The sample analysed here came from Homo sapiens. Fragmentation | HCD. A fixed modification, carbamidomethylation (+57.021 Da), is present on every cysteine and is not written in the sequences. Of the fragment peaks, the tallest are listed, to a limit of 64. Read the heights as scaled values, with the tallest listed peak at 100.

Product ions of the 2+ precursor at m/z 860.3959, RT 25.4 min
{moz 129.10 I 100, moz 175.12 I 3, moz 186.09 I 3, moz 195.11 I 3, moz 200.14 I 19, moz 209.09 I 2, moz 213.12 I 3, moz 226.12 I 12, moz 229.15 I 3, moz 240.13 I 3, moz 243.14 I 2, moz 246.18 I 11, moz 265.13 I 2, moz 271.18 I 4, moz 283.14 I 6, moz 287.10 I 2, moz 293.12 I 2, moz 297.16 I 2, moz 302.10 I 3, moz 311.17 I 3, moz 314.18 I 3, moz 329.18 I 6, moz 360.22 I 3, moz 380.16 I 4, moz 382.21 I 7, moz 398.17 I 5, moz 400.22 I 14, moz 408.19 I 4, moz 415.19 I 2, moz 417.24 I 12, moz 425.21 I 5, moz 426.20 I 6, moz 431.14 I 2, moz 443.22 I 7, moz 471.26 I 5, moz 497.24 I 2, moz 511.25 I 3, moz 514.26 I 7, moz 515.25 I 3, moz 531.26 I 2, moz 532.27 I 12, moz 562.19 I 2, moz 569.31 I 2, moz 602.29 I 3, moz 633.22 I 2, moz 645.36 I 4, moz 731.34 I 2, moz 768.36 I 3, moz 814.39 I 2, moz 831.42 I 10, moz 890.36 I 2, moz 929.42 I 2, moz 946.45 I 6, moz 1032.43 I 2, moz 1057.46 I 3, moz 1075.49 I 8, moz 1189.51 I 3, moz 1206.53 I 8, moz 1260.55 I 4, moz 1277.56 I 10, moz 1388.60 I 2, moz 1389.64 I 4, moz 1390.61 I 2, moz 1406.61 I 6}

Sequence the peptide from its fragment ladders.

At charge 2+, a precursor m/z of 860.3959 gives a neutral mass of 1718.777 Da.

Take water plus a proton (19.018) as the start and read the y series from the C-terminus:
y2 246.18: +227.16 = a gap, perhaps K + V
y3 360.22: +114.04 = N
y4 417.24: +57.02 = G
y5 532.27: +115.03 = D
y6 645.36: +113.09 = L/I
y 831.42: +186.06 = a gap, perhaps W, or A + D, or E + G
y 946.45: +115.03 = D
y 1075.49: +129.04 = E
y 1206.53: +131.04 = M
y 1277.56: +71.03 = A
y 1406.61: +129.05 = E
Gap from the last y ion to MH+: 313.17 = a gap, not read here

Start at 1.007 (a proton) and follow the b series from the N-terminus:
b2 186.09: +185.08 = a gap, perhaps A + N, or G + Q
b3 314.18: +128.09 = K
b4 443.22: +129.04 = E
b5 514.26: +71.04 = A

Together the steps give <gap 185.08>KEAMED<gap 186.06>LDGN<gap 227.16>, with each open stretch written as its mass. Leu and Ile weigh the same, so both are written L.

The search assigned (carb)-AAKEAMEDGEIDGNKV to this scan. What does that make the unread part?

185.08 Da is (carb)-AA, whose residues add up to 185.080.
186.06 Da is GE, whose residues add up to 186.064.
227.16 Da is KV, whose residues add up to 227.163.
The peptide's calculated mass is 1718.778 Da.

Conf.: near certain, 99%
Fragment matches: 200.14 = AK internal | 400.22 = y4-NH3 | 417.24 = y4 | 532.27 = y5 | 246.18 = y2 | 1277.56 = y12 | 831.42 = y8 | 1075.49 = y10 | 1206.53 = y11 | 514.26 = b5 | 443.22 = b4 | 1406.61 = y13 | 426.20 = b4-NH3 | 946.45 = y9 | 329.18 = AKE internal | 425.21 = b4-H2O | 645.36 = y6 | 186.09 = b2 | 360.22 = y3 | 311.17 = AKE-H2O internal | 314.18 = b3 | 229.15 = y2-NH3 | 1189.51 = y11-NH3 | 302.10 = EDG internal | 1388.60 = y13-H2O | 431.14 = EDGE internal | 814.39 = y8-NH3 | 243.14 = NK internal | 297.16 = b3-NH3 | 287.10 = DGN internal | 497.24 = b5-NH3 | 929.42 = y9-NH3